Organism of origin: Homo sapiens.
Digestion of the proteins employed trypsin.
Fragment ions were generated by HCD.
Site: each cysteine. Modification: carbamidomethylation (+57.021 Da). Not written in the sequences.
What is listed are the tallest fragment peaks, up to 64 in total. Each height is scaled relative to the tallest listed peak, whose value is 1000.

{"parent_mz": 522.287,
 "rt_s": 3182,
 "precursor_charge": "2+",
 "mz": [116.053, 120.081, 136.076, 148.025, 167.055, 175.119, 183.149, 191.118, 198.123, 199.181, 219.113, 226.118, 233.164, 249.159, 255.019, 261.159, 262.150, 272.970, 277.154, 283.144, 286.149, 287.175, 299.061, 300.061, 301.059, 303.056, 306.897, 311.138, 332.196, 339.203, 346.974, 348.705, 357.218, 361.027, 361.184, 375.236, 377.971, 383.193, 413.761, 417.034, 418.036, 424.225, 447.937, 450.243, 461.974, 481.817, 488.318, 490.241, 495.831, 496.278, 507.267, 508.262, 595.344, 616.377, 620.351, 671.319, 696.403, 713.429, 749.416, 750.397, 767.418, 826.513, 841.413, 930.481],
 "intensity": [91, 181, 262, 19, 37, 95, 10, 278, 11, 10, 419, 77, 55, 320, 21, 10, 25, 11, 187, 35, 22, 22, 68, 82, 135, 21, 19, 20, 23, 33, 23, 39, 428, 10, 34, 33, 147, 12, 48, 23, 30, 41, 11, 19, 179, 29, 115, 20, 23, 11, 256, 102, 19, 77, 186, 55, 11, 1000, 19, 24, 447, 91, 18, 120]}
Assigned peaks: imm F at 120.081, imm Y at 136.076, y1 at 175.119, a2 at 249.159, b2 at 277.154, y2-NH3 at 286.149, b3 at 424.225, y3 at 450.243, y4-NH3 at 490.241, y4 at 507.267, y5 at 620.351, y6-NH3 at 750.397, y6 at 767.418, y7 at 930.481
Assignment: IYFIGFQR
Confidence: 0.99
PTMs: none | Formula: C52H74N12O11 | Theoretical neutral mass: 1042.5600 Da | Matched intensity: 35% | Cleavages seen: 6 of 7 | From protein: D-amino acid oxidase regulator (DAOA, P59103) | Residues: 23-30 | Organism: Homo sapiens | Precursor neutral mass: 1042.559 Da | Stretches of unproven order: F6-Q7